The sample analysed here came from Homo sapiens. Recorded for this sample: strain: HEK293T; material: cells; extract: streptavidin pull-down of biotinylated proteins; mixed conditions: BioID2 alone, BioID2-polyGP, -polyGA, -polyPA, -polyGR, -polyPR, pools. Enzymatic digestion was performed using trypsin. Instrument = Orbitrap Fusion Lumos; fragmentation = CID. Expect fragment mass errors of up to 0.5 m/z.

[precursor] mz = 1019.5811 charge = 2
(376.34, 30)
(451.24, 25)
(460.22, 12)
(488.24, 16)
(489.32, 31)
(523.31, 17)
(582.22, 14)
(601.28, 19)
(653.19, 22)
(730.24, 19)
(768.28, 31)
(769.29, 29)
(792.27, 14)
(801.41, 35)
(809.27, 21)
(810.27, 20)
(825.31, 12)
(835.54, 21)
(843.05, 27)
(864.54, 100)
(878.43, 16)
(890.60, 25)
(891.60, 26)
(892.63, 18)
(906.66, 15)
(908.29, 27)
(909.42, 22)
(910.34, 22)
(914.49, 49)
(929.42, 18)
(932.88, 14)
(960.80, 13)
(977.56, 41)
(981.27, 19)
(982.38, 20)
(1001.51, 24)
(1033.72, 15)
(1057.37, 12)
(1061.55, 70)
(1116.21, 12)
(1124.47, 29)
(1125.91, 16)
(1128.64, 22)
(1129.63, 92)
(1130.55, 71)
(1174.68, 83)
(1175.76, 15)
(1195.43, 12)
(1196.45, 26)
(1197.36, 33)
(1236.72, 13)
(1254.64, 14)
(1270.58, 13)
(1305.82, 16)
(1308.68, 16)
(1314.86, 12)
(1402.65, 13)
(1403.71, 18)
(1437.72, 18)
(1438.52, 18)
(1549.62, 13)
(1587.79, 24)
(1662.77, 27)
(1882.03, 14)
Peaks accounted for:
376.34: y1
489.32: y2
864.54: y5
977.56: y6
1308.68: y9
1437.72: y10
488.24: b2
601.28: b3
730.24: b4
801.41: b5
914.49: b6
1061.55: b7
1174.68: b8
460.22: a2
1175.76: b8 isotope
1438.52: y10 isotope
Matches:
1. (+229.16)-EELEALFLPYDLK(+229.16) | very strong, 99%
PTMs: a TMT 6/10/11-plex tag on the N-terminus and a TMT 6/10/11-plex tag on K13; Elemental formula: C91[13C]8H154N16[15N]2O27; Calculated mass: 2037.1440 Da; Cleavages seen: 9 of 12; Species: Homo sapiens; Observed mass: 2037.148 Da; Order not shown by the fragments: E1-E2, P9-D11